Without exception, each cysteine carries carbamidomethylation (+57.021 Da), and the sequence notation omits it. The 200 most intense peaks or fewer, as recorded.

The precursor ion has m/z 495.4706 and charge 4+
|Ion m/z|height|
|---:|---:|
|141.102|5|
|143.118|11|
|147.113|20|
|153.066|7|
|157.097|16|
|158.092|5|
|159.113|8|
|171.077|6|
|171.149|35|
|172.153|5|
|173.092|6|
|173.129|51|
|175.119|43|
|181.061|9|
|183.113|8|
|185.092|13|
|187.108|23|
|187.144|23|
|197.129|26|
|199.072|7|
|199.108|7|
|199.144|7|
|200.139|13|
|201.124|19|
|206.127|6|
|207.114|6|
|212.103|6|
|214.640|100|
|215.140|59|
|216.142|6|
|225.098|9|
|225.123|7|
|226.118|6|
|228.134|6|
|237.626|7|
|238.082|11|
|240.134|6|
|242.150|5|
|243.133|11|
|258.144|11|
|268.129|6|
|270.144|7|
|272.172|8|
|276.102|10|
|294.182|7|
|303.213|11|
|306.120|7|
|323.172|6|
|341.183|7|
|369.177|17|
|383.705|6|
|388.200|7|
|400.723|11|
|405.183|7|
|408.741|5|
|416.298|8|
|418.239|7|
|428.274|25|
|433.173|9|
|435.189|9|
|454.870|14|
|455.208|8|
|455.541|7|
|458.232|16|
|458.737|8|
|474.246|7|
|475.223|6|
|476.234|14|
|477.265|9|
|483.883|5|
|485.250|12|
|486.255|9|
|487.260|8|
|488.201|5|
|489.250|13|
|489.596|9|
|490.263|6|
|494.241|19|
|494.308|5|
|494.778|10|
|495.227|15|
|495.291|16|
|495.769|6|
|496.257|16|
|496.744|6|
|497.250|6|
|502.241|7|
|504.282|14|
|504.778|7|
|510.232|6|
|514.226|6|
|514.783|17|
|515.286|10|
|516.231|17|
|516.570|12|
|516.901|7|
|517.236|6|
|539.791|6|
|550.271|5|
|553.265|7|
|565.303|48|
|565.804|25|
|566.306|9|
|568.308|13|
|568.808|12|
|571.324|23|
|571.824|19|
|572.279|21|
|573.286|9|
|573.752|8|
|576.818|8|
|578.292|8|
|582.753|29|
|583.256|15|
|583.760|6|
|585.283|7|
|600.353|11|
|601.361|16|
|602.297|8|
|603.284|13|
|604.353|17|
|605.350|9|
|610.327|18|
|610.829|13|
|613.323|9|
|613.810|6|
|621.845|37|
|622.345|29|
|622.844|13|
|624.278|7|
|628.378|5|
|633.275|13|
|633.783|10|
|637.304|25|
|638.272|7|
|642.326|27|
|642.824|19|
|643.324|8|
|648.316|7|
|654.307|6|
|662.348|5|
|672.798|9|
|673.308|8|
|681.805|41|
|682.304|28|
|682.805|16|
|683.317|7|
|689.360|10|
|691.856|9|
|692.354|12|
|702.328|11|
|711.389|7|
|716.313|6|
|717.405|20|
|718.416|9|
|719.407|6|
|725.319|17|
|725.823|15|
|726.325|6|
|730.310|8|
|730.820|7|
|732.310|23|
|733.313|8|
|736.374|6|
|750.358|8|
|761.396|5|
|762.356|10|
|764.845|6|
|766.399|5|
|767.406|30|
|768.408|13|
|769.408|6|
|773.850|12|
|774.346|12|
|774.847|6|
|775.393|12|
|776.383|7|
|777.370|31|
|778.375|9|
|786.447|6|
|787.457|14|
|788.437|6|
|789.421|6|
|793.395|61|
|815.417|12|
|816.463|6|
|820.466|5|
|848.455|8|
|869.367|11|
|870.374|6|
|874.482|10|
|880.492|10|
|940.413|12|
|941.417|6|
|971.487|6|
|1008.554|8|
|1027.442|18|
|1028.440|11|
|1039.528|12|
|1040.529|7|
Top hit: M(+15.99)N(+0.98)GLPSPTHSAHCSFYR (prob. 95%)
Modifications: oxidation on M1 and deamidation on N2 | Elemental formula: C84H123N25O27S2 | Monoisotopic mass: 1977.8462 Da | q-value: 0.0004
Assignments:
175.12: y1
681.81: y11²⁺
582.75: y9²⁺
682.30: y11²⁺ M+1
732.31: y5
572.28: y4
1027.44: y8
516.23: y13³⁺
369.18: b4-CH4SO
725.32: y12²⁺
682.81: y11²⁺ M+2
583.26: y9²⁺ M+1
725.82: y12²⁺ M+1
454.87: y11³⁺
633.28: y10²⁺
485.25: y3
773.85: y13²⁺
940.41: y7
774.35: y13²⁺ M+1
516.57: y13³⁺ M+1
243.13: y3²⁺
869.37: y6
1028.44: y8 M+1
573.29: y4 M+1
435.19: y6²⁺
433.17: b4
672.80: y11-H2O²⁺
733.31: y5 M+1
455.21: y11³⁺ M+1
573.75: y9-H2O²⁺
516.90: y13³⁺ M+2
199.07: b2-CH4SO
624.28: b12²⁺
455.54: y11³⁺ M+2
870.37: y6 M+1
583.76: y9²⁺ M+2
726.33: y12²⁺ M+2
764.85: y13-H2O²⁺
941.42: y7 M+1
514.23: y8²⁺
774.85: y13²⁺ M+2
716.31: y12-H2O²⁺
517.24: y13³⁺ M+3
483.88: y12³⁺
158.09: y1-NH3

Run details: The study covers Homo sapiens and Mus musculus. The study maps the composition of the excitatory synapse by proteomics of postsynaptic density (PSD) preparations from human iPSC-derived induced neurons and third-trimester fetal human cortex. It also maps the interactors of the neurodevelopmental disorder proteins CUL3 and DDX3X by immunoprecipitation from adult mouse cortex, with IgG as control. Cleavage enzyme: trypsin. Instrument used: Q Exactive. Fragmentation used: HCD.